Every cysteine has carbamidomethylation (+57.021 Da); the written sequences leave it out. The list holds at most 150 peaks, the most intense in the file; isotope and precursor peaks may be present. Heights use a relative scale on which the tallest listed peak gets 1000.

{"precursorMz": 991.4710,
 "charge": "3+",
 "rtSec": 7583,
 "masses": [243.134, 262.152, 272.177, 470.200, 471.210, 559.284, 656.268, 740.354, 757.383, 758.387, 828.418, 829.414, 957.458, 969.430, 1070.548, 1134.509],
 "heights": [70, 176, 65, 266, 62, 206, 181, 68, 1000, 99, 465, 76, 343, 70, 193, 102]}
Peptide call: WIETEFVNDIPAWDGELEAPTPAESR, probability 90%
Chemical formula: C134H194N32O45; Precursor mass error: +1.2 ppm; Bond coverage: 7 of 25; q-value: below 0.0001; Observed mass: 2971.391 Da
Marked peaks: 262.15 = y2, 559.28 = y5, 757.38 = y7, 828.42 = y8, 957.46 = y9, 1070.55 = y10, 1134.51 = b9, 740.35 = y7-17, 272.18 = a2, 243.13 = IE internal, 470.20 = PAWD internal, 656.27 = PAWDGE internal, 758.39 = y7 isotope, 829.41 = y8 isotope

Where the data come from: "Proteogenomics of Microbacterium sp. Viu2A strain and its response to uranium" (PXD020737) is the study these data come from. organism=Microbacterium sp. Proteins were digested with trypsin. Acquisition instrument: Q Exactive HF.